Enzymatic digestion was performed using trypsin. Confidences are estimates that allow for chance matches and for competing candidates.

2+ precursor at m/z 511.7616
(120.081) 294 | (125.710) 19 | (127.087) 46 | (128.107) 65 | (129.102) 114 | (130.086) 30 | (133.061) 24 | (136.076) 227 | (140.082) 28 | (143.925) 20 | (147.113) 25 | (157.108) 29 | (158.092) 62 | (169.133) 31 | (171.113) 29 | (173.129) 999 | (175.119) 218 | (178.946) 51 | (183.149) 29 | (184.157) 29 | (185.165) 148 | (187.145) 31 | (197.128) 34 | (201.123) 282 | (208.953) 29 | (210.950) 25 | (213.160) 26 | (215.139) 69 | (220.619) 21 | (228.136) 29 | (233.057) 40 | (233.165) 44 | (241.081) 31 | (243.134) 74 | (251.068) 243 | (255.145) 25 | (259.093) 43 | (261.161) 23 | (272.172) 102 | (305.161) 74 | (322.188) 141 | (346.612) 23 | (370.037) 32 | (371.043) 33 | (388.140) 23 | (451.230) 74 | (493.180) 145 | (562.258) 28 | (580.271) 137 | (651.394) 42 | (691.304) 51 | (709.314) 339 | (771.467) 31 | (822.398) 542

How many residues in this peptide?
A total of 8 residues.

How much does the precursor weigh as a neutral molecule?
Mass (neutral) 1021.509 Da, computed as (m/z − 1.00728) × 2.

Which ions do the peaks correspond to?
mz,ion
175.119,y1 +R
322.188,y2 +F
451.230,y3 +E
580.271,y4 +E
709.314,y5 +E
822.398,y6 +I
201.123,b2 +TV
157.108,y1-18
158.092,y1-17
305.161,y2-17
562.258,y4-18
691.304,y5-18
173.129,a2
185.165,internal-VI-28
213.160,internal-VI
215.139,internal-IE-28
241.081,internal-EE-18
243.134,internal-IE
259.093,internal-EE
120.081,imm(F)

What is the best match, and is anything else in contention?
1. TVIEEEFR: 0.99

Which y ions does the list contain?
y1, y2, y3, y4, y5 and y6.

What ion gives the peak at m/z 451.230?
m/z 451.230 is y3: the last 3 residues (EFR), charge 1+.